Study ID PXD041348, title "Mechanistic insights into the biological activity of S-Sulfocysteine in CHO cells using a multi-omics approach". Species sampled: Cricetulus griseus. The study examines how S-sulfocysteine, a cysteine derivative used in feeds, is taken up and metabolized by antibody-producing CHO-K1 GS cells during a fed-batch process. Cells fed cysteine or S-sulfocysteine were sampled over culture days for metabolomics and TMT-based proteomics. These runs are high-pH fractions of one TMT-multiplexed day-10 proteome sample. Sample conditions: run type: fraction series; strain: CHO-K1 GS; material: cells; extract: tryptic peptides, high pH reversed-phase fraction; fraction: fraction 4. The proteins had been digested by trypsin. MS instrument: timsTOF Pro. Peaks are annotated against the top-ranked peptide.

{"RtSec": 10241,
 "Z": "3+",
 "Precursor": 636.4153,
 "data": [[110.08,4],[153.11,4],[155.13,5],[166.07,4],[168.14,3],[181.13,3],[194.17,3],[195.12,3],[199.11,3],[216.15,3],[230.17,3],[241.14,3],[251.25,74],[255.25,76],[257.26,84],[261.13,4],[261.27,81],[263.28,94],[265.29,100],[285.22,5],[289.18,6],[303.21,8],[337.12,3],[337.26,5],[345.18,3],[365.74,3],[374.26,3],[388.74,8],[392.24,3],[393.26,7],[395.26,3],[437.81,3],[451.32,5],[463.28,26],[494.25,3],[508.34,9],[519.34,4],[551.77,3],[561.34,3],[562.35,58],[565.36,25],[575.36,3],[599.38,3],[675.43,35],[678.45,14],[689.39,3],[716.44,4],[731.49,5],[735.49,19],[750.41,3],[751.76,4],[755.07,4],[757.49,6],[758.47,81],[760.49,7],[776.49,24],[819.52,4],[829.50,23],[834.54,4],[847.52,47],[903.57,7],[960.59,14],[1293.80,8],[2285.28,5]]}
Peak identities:
y1 451.32
y2 508.34
y3 565.36
y4 678.45
y6 834.54
b1 392.24
b2 463.28
b3 562.35
b4 675.43
b5 776.49
b6 847.52
b7 960.59
b5-H2O 758.47
b6-H2O 829.50
Interpretation: (+304.21)-SAVLTALIVGLGGK(+304.21)
Est. probability: 90%
Not ruled out: none
PTMs: a TMTpro tag on the N-terminus and a TMTpro tag on K14; Error: +6.7 ppm; Intensity explained: 34%; Backbone bonds with an ion: 12 of 13; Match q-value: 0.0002; Measured neutral mass: 1906.224 Da